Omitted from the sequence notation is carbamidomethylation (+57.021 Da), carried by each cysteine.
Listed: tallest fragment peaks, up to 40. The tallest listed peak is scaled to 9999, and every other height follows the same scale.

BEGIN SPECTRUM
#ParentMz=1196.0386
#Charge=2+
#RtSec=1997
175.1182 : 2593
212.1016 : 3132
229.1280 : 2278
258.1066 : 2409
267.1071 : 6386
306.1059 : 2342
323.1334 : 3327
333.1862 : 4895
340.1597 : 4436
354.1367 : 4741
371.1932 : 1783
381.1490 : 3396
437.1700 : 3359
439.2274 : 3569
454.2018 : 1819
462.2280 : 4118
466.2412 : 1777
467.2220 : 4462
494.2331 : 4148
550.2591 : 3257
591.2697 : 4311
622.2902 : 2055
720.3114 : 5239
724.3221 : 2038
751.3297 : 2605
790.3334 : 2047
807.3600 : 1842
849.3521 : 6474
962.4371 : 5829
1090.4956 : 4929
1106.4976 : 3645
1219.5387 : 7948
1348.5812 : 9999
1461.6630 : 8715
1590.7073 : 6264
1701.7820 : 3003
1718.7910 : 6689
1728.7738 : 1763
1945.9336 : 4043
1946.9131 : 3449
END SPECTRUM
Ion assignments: {"175.1182": "y1", "333.1862": "y3", "462.2280": "y4", "591.2697": "y5", "720.3114": "y6", "849.3521": "y7", "962.4371": "y8", "1090.4956": "y9", "1219.5387": "y10", "1348.5812": "y11", "1461.6630": "y12", "1590.7073": "y13", "229.1280": "y2-NH3", "258.1066": "internal-QE", "371.1932": "internal-IQE"}
Peptide call: (ac)-M(ox)QQNIQELEEQLEEEESAR (99%)
Molecular formula: C96H155N27O42S | Calculated monoisotopic mass: 2390.0544 Da | Error: +3.5 ppm | Bonds covered: 12 of 18 | Precursor neutral mass: 2390.063 Da | Residues whose order the peaks leave open: M1-Q6, S17-A18

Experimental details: Source organism: Homo sapiens. Conditions of this sample: material: primary proximal tubular epithelial cells; method: SILAC spike-in (heavy reference), Q Exactive. Note that fragmentation was by HCD.